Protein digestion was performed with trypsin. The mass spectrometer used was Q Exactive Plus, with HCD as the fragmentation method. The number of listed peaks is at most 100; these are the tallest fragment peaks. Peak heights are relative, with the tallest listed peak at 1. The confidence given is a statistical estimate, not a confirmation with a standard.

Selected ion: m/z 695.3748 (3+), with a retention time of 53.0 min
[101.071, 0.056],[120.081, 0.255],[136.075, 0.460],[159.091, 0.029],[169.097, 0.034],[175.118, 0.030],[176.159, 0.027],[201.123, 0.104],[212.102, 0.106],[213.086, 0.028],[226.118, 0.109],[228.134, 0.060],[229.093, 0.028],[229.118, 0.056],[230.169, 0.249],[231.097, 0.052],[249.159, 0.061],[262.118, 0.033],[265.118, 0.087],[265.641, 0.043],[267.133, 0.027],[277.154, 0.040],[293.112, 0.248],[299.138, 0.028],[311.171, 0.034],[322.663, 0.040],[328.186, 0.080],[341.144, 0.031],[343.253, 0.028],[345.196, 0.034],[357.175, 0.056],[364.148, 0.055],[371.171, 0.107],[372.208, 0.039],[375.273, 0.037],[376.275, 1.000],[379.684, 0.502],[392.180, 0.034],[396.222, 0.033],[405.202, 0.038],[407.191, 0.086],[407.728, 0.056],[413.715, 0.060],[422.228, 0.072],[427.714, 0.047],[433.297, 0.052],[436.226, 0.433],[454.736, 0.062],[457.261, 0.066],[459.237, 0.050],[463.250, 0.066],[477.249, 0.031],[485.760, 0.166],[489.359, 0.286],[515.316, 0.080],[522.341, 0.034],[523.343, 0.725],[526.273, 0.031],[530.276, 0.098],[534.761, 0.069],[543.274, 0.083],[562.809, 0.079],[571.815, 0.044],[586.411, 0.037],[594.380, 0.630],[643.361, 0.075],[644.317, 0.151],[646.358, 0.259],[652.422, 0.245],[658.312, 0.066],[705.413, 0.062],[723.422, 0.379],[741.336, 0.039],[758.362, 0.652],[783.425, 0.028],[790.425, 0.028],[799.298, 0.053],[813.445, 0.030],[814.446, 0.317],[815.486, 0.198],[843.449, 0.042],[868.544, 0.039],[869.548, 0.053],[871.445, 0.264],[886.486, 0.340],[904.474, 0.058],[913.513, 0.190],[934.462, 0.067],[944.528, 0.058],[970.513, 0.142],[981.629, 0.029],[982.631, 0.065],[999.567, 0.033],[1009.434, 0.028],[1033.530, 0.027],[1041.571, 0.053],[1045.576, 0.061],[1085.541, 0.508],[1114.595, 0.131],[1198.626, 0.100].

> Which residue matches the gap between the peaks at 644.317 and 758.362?
With a residue mass of 114.043, asparagine (N) matches the gap of 114.045.

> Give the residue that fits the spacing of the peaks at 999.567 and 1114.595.
A gap of 115.028 fits aspartate (D), residue mass 115.027.

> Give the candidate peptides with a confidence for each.
(+229.16)-DNANNLVDIYEAFK(+229.16), 0.99

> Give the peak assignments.
y1	376.275
y2	523.343
y3	594.380
y4	723.422
y5	886.486
y6	999.567
y7	1114.595
y12++	813.445
b1	345.196
b2	459.237
b3	530.276
b4	644.317
b5	758.362
b6	871.445
b7	970.513
b8	1085.541
b9	1198.626
y4-H2O	705.413
b5-NH3	741.336
a6	843.449
internal-DI-CO	201.123
internal-NL	228.134
internal-NN	229.093
internal-DI	229.118
internal-IY-CO	249.159
internal-YE-CO	265.118
internal-IY	277.154
internal-YE	293.112
internal-LVD	328.186
internal-YEA	364.148
internal-DIY	392.180
immonium F	120.081
immonium Y	136.075
cleaved tag	230.169
Apparently also in the isolation window: (+229.16)-WVMPAVQTEYYIK(+229.16), 3+, precursor 696.05. Ions: y2 489.359, b2 515.316, b3 646.358, y3 652.422, b5 814.446, y4 815.486, b6 913.513, y5 944.528, b7 1041.571, y6 1045.576